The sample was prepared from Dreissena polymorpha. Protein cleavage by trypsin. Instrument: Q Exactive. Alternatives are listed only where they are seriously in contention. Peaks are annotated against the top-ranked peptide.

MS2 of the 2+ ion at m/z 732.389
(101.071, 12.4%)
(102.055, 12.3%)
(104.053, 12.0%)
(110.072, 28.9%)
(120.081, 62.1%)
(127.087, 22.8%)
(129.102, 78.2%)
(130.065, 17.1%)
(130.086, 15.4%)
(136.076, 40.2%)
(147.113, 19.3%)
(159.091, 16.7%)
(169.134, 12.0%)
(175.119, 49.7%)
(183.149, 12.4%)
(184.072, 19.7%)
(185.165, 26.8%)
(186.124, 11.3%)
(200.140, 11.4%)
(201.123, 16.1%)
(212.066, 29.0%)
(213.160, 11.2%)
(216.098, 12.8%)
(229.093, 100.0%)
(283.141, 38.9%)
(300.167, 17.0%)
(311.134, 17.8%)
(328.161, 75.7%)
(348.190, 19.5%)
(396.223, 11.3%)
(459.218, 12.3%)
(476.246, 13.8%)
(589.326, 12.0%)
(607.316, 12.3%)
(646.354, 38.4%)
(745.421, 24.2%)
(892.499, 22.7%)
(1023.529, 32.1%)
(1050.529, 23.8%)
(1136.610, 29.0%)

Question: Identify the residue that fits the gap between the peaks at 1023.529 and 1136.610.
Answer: A difference of 113.081 is observed; it matches leucine or isoleucine (L/I), residue mass 113.084.

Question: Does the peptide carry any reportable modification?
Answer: None.

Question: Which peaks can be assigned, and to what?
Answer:
101.071,imm Q
104.053,imm M
120.081,imm F
129.102,y1-H2O+
130.086,y1-NH3+
147.113,y1+
185.165,internal-VI-CO
186.124,y2-H2O+
212.066,b2-NH3+
213.160,internal-VI
229.093,b2+
300.167,a3+
311.134,b3-NH3+
328.161,b3+
348.190,y4+
459.218,y5-NH3+
476.246,y5+
589.326,y6+
646.354,y7+
745.421,y8+
892.499,y9+
1023.529,y10+
1136.610,y11+

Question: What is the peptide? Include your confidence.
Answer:
  NNVIMFVGLQGSGK (99%)

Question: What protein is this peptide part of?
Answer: Signal recognition particle 54 kDa protein (DPMN_087353, A0A9D4QW16), residues 101 to 114.

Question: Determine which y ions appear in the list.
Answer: y1, y4, y5, y6, y7, y8, y9, y10 and y11.